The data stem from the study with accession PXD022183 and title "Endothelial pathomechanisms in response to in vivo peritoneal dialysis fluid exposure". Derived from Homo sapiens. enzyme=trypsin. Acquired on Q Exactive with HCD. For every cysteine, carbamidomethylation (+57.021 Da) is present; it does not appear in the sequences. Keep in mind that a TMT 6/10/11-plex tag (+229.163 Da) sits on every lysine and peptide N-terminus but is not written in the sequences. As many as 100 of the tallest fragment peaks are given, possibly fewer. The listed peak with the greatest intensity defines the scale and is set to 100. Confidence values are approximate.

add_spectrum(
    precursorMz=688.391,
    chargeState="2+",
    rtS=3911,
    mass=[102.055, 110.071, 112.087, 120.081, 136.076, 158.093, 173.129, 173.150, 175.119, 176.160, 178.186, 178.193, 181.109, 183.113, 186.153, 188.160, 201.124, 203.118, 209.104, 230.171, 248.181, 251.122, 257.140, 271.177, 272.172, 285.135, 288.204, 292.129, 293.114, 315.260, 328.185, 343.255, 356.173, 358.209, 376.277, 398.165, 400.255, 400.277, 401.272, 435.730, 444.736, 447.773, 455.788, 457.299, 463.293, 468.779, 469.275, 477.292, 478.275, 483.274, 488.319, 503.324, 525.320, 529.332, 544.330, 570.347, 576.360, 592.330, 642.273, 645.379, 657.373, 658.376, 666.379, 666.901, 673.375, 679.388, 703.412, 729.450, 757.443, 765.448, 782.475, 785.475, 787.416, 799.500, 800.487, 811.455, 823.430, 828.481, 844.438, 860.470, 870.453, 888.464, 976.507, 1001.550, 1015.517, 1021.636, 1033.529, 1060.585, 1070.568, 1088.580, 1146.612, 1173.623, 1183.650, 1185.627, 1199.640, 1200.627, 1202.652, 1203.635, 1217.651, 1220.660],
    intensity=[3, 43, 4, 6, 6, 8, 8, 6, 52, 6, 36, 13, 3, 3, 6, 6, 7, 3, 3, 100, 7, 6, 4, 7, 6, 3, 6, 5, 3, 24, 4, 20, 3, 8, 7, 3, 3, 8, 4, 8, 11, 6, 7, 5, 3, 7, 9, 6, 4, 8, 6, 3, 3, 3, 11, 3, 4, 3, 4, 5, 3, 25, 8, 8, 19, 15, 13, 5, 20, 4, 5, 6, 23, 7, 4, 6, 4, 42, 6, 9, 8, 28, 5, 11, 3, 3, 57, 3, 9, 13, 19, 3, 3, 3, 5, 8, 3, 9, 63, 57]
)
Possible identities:
1. IGGSENTLSLR (confidence 0.99)
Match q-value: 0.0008; Stretches of unproven order: none
Peak annotations: y1 at 175.119, y2 at 288.204, y4 at 488.319, y6 at 703.412, y9 at 976.507, y10 at 1033.529, b1 at 343.255, b2 at 400.277, b3 at 457.299, b4 at 544.330, b5 at 673.375, b6 at 787.416, b7 at 888.464, b8 at 1001.550, b9 at 1088.580, y1-NH3 at 158.093, y2-NH3 at 271.177, y3-NH3 at 358.209, y10-H2O at 1015.517, b7-H2O at 870.453, b9-H2O at 1070.568, b10-H2O at 1183.650, a1 at 315.260, a5 at 645.379, a7 at 860.470, a9 at 1060.585, precursor-H2O²⁺ at 679.388, immonium E at 102.055, immonium R-NH3 at 112.087, intact tag at 230.171